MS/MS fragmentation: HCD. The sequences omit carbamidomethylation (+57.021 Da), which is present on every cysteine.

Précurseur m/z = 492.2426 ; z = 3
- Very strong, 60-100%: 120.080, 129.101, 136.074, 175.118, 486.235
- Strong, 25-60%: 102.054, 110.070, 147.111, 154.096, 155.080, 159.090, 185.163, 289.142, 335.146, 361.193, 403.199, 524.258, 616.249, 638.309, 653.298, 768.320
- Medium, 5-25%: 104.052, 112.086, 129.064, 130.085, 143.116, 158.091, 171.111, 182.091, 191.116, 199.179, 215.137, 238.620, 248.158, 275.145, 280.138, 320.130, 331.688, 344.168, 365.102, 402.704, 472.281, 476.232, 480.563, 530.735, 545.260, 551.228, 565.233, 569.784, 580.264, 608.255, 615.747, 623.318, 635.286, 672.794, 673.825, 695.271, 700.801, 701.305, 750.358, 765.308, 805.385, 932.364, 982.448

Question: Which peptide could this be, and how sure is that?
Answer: QAHRTLDEYWR, probability 0.99

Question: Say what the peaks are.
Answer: 136.074 -> imm Y; 175.118 -> y1; 486.235 -> prec-18^3+; 638.309 -> y9^2+; 110.070 -> imm H; 653.298 -> y4; 768.320 -> y5; 361.193 -> y2; 524.258 -> y3; 159.090 -> imm W; 102.054 -> imm E; 403.199 -> b7-17^2+; 289.142 -> b5-17^2+; 238.620 -> b4-17^2+; 112.086 -> imm R-17; 569.784 -> y8^2+; 182.091 -> b2-18; 344.168 -> y2-17; 635.286 -> y4-18; 402.704 -> b7-18^2+; 673.825 -> y10^2+; 158.091 -> y1-17; 805.385 -> b7-17; 320.130 -> b3-17; 982.448 -> y7; 215.137 -> int(TL); 476.232 -> b8^2+